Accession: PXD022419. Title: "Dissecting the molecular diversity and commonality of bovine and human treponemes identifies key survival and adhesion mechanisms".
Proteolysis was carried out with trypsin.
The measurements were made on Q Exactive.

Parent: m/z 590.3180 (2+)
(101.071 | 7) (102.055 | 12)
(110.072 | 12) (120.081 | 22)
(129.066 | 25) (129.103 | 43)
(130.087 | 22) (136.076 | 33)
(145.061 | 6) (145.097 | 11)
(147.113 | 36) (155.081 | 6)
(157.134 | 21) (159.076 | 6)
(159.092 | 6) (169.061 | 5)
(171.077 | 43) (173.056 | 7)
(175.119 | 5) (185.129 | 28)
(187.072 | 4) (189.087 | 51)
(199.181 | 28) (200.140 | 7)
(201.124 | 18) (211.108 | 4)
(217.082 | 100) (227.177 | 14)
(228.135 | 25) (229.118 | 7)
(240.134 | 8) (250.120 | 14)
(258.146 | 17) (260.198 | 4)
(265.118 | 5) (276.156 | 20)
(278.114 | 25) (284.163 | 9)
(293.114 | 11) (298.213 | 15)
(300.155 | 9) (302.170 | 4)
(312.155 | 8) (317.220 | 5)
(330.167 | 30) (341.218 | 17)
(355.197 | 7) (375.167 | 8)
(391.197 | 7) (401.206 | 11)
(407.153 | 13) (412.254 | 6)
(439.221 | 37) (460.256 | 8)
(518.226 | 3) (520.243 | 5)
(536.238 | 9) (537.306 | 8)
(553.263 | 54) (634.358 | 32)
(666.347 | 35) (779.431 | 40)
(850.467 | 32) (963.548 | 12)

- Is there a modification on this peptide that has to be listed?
  No, none.

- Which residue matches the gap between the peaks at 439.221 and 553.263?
  Subtraction gives 114.042, which matches the residue mass of asparagine (N) (114.043).

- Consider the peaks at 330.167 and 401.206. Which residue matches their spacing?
  Gap: 71.039 | Match: alanine (A) | Residue mass: 71.037

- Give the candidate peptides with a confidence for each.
  TDLALINYEK (very strong)

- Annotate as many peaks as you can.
  y1 at 147.113, y2 at 276.156, y3 at 439.221, y4 at 553.263, y5 at 666.347, y6 at 779.431, y7 at 850.467, y8 at 963.548, b2 at 217.082, b3 at 330.167, b4 at 401.206, y1-H2O at 129.103, y1-NH3 at 130.087, y2-H2O at 258.146, y4-NH3 at 536.238, b3-H2O at 312.155, a2 at 189.087, a3 at 302.170, LA-CO internal at 157.134, LA internal at 185.129, LI-CO internal at 199.181, IN-CO internal at 200.140, DL-CO internal at 201.124, LI internal at 227.177, IN internal at 228.135, DL internal at 229.118, NY-CO internal at 250.120, YE-CO internal at 265.118, NY internal at 278.114, YE internal at 293.114, LAL internal at 298.213, DLA internal at 300.155, LIN internal at 341.218, INY internal at 391.197, ALIN internal at 412.254, INYE internal at 520.243, imm(E) at 102.055, imm(Y) at 136.076

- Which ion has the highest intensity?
  For m/z 217.082, the assignment is b2: the first 2 residues (TD), charge 1+.